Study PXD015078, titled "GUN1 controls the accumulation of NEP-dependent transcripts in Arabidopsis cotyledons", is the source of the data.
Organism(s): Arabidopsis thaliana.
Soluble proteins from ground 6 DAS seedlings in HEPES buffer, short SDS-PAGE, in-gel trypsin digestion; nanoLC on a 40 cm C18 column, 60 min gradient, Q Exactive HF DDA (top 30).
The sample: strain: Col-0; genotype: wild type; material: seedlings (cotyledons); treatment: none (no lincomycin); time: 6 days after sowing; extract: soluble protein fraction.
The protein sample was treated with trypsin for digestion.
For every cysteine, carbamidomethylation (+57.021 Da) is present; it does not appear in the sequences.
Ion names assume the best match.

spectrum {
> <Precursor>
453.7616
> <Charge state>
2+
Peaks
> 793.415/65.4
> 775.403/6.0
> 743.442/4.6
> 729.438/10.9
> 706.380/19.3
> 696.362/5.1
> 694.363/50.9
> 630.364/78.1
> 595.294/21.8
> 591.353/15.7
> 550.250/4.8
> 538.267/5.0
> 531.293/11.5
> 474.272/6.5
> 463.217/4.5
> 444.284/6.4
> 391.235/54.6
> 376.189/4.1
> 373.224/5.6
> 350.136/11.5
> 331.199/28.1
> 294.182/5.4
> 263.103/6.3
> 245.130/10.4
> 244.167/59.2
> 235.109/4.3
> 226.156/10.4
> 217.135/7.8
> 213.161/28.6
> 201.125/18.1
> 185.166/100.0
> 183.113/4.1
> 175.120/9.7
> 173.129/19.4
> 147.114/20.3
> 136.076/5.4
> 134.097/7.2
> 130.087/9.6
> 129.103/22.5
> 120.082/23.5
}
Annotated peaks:
147.114	y1
294.182	y2
391.235	y3
538.267	y4
595.294	y5
694.363	y6
213.161	b2
129.103	y1-H2O
130.087	y1-NH3
373.224	y3-H2O
474.272	y4-CH4SO
531.293	y5-CH4SO
630.364	y6-CH4SO
185.166	a2
217.135	PF-CO internal
245.130	PF internal
120.082	imm. F
Putative peptide: LVVGM[Oxidation]PFK [near certain, 99%]
Modifications: oxidation on M5
Monoisotopic mass: 905.5045 Da
Precursor mass error: +4.6 ppm
Matched intensity: 58%
Bonds covered: 6 of 7
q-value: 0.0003
Measured neutral mass: 905.509 Da